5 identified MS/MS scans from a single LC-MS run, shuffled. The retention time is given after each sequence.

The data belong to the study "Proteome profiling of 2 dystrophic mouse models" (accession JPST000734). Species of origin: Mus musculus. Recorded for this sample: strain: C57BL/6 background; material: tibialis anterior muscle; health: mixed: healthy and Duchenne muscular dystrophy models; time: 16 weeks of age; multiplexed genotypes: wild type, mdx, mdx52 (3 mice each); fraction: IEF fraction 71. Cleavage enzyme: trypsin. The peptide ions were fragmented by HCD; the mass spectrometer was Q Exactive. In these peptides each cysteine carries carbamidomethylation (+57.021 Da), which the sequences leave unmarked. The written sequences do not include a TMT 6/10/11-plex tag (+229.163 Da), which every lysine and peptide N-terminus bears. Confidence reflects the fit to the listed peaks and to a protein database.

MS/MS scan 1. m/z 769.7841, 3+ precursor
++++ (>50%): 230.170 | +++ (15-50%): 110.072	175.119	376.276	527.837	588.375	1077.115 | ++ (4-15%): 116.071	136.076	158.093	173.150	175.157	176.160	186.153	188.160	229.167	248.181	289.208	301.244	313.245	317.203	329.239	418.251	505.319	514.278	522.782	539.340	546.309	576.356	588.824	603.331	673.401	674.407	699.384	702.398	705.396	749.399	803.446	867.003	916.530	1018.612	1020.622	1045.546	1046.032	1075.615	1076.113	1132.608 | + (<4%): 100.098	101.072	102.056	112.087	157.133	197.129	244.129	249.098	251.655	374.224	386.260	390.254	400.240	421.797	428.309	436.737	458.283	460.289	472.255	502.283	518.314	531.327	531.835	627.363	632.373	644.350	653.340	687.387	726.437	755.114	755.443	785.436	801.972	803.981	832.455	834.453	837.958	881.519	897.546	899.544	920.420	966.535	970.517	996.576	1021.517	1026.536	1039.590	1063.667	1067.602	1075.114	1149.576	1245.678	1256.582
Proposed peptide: STQGVTLTDLKEAEK (0.99)
Interpreted peaks: 101.072: immonium Q | 102.056: immonium E | 230.170: intact tag | 289.208: a1+ | 317.203: b1+ | 376.276: y1+ | 390.254: a2+ | 400.240: b2-H2O+ | 418.251: b2+ | 505.319: y2+ | 518.314: a3+ | 531.835: y5++ | 546.309: b3+ | 576.356: y3+ | 588.375: y6++ | 603.331: b4+ | 674.407: a5+ | 687.387: y4-H2O+ | 702.398: b5+ | 705.396: y4+ | 785.436: b6-H2O+ | 801.972: b11++ | 803.446: b6+ | 881.519: y12++ | 916.530: b7+ | 966.535: b14++ | 1132.608: b9+ | 1245.678: b10+
Elution time: 42.4 minutes

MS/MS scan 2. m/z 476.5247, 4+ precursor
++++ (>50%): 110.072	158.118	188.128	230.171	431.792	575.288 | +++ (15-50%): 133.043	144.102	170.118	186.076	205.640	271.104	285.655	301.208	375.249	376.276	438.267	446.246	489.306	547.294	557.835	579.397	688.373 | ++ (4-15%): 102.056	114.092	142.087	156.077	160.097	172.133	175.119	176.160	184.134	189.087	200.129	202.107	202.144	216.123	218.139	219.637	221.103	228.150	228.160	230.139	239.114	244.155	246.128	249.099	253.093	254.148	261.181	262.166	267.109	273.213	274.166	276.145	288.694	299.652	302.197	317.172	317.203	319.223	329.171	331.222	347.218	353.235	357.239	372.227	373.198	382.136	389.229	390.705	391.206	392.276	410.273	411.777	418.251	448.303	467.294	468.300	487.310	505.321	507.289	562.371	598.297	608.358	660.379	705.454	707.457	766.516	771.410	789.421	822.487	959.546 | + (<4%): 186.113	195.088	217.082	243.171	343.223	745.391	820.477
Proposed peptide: SEEITHDKEK (0.99)
Interpreted peaks: 102.056: immonium E | 110.072: immonium H | 230.171: intact tag | 244.155: y2-H2O++ | 317.203: b1+ | 372.227: y5+++ | 376.276: y1+ | 418.251: a2+ | 431.792: y3++ | 446.246: b2+ | 487.310: y2-H2O+ | 489.306: y4++ | 505.321: y2+ | 547.294: a3+ | 557.835: y5++ | 575.288: b3+ | 608.358: y6++ | 660.379: a4+ | 688.373: b4+ | 771.410: b5-H2O+ | 789.421: b5+
Elution time: 19.7 minutes

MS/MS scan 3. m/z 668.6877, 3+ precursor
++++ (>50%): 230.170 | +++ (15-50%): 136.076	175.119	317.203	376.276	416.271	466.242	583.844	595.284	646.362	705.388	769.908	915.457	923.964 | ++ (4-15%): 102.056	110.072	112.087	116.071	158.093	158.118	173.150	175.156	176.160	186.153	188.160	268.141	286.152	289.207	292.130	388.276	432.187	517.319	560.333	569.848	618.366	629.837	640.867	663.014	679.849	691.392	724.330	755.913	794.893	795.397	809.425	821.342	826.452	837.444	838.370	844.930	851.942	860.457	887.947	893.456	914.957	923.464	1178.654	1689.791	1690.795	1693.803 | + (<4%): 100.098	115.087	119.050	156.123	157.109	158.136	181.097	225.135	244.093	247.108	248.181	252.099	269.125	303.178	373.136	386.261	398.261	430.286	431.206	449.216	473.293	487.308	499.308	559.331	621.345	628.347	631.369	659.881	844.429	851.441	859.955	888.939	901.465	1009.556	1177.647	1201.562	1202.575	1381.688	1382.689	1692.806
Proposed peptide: SVTEYKNEEYQR (0.99)
Interpreted peaks: 102.056: immonium E | 112.087: immonium R-NH3 | 136.076: immonium Y | 157.109: y1-H2O+ | 158.093: y1-NH3+ | 175.119: y1+ | 230.170: intact tag | 244.093: int NE | 286.152: y2-NH3+ | 289.207: a1+ | 292.130: int YQ | 303.178: y2+ | 317.203: b1+ | 373.136: int NEE | 388.276: a2+ | 398.261: b2-H2O+ | 416.271: b2+ | 449.216: y3-NH3+ | 466.242: y3+ | 499.308: b3-H2O+ | 517.319: b3+ | 583.844: b6++ | 595.284: y4+ | 618.366: a4+ | 628.347: b4-H2O+ | 640.867: b7++ | 646.362: b4+ | 663.014: p-NH3+++ | 679.849: y8++ | 705.388: b8++ | 724.330: y5+ | 769.908: b9++ | 794.893: y10++ | 795.397: y10++ 13C | 809.425: b5+ | 821.342: y6-NH3+ | 838.370: y6+ | 844.429: y11++ | 844.930: y11++ 13C | 851.441: b10++
Elution time: 26.9 minutes

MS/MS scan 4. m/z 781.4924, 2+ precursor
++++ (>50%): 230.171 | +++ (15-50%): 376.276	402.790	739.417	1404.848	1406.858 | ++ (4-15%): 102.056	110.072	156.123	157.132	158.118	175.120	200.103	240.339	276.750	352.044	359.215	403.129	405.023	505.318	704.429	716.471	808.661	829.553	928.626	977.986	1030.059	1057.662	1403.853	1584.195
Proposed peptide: EKLVEEK (0.99)
Interpreted peaks: 102.056: immonium E | 230.171: intact tag | 359.215: b1+ | 376.276: y1+ | 505.318: y2+ | 716.471: b2+ | 829.553: b3+ | 928.626: b4+ | 1057.662: b5+
Elution time: 27.3 minutes

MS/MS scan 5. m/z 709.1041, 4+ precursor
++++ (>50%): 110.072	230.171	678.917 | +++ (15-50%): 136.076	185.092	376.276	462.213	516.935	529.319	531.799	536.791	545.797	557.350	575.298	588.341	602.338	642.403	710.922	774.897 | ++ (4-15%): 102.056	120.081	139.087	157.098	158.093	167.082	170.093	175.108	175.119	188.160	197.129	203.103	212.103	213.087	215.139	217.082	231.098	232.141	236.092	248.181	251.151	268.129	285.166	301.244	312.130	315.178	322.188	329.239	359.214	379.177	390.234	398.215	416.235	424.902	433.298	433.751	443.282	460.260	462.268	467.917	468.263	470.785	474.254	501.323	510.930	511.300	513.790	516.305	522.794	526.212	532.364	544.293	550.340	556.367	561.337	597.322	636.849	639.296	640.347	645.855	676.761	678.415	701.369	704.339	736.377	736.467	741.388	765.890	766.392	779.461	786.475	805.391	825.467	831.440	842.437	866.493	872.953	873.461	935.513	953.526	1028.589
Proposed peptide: EGLLHSSHISEELTTTTEIM(ox)M(ox)GR (0.99)
Interpreted peaks: 102.056: immonium E | 110.072: immonium H | 158.093: y1-NH3+ | 175.119: y1+ | 230.171: intact tag | 232.141: y2+ | 312.130: int HSS | 315.178: y3-CH4SO+ | 359.214: b1+ | 379.177: y3+ | 390.234: b5++ | 416.235: b2+ | 433.751: b6++ | 462.213: y4-CH4SO+ | 468.263: b7-H2O++ | 501.323: a3+ | 516.935: b12+++ | 526.212: y4+ | 529.319: b3+ | 536.791: b8-H2O++ | 545.797: b8++ | 575.298: y5-CH4SO+ | 602.338: b9++ | 636.849: b10-H2O++ | 639.296: y5+ | 642.403: b4+ | 645.855: b10++ | 701.369: b11-H2O++ | 704.339: y6-CH4SO+ | 765.890: b12-H2O++ | 766.392: b12-H2O++ 13C | 774.897: b12++ | 779.461: b5+ | 805.391: y7-CH4SO+ | 831.440: b13++ | 866.493: b6+ | 872.953: b14-H2O++ | 873.461: b14-H2O++ 13C | 935.513: b7-H2O+ | 953.526: b7+
Elution time: 40.7 minutes